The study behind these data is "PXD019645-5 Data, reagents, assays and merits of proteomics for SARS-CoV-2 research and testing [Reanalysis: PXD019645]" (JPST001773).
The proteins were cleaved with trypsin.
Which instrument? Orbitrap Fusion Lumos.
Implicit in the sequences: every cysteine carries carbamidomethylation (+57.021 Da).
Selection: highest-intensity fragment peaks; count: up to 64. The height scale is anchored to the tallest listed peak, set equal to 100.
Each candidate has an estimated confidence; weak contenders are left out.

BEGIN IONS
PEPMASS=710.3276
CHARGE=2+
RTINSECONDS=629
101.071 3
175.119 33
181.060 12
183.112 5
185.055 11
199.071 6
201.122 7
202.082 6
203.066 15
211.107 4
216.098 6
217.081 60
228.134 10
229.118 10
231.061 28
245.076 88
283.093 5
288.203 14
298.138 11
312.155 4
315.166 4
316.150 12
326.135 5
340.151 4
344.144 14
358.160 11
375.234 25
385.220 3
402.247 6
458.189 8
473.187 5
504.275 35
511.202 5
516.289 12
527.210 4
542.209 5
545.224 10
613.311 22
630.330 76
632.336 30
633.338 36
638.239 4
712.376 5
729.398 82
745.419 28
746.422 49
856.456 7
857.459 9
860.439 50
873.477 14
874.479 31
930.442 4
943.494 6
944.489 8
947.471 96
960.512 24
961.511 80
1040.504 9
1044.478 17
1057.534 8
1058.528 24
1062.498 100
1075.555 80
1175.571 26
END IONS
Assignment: DELDSMVNNNIR [99%]
Mass error: -3.8 ppm; Share of listed intensity explained: 56%; Cleavages seen: 10 of 11; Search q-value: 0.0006; Neutral mass: 1418.641 Da
Ions assigned: 175.119 [y1], 185.055 [int DS-H2O], 201.122 [int LD-CO], 203.066 [int DS], 217.081 [a2], 228.134 [int NI], 229.118 [int LD], 245.076 [b2], 288.203 [y2], 298.138 [int LDS-H2O], 316.150 [int LDS], 340.151 [b3-H2O], 358.160 [b3], 385.220 [y3-NH3], 402.247 [y3], 473.187 [b4], 516.289 [y4], 542.209 [b5-H2O], 613.311 [y5-NH3], 630.330 [y5], 712.376 [y6-NH3], 729.398 [y6], 860.439 [y7], 930.442 [y8-NH3], 947.471 [y8], 1044.478 [y9-H2O], 1062.498 [y9], 1175.571 [y10]